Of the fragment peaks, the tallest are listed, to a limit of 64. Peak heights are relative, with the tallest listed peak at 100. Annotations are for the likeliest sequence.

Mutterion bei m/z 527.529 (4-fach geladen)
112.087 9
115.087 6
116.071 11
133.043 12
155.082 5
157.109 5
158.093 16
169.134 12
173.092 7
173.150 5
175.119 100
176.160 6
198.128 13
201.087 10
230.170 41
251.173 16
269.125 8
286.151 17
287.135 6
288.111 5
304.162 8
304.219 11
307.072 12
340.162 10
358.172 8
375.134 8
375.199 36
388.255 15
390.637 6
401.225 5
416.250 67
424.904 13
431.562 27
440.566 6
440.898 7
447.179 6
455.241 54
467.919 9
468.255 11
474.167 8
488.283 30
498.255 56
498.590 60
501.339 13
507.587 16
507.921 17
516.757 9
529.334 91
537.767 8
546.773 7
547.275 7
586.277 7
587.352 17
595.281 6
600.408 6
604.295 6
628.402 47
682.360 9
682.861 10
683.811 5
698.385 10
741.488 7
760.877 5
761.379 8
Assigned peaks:
m/z 175.12: y1
m/z 304.16: y2
m/z 375.20: y3
m/z 488.28: y4
m/z 587.35: y5
m/z 546.77: y10^2
m/z 683.81: y12^2
m/z 416.25: b1
m/z 529.33: b2
m/z 628.40: b3
m/z 741.49: b4
m/z 157.11: y1-18
m/z 158.09: y1-17
m/z 286.15: y2-18
m/z 287.14: y2-17
m/z 358.17: y3-17
m/z 537.77: y10-18^2
m/z 595.28: y11-17^2
m/z 388.26: a1
m/z 501.34: a2
m/z 600.41: a3
m/z 155.08: PG internal
m/z 173.09: AE-28 internal
m/z 201.09: AE internal
m/z 269.13: NPG internal
m/z 112.09: Imm-R-17
m/z 133.04: Imm-C(cam)
m/z 230.17: whole tag
m/z 547.28: y10^2 M+1
Rank 1: (tmt)-WLVLC(cam)NPGLAEVIAER plus a calcium ion in place of two protons (+37.947 Da), site not determined
Posterior probability: 0.90
Close rivals: -
Protein's organism: Mus musculus

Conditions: Sample organism: Mus musculus. Proteolysis: trypsin. The spectra come from Q Exactive, and fragmentation was by HCD.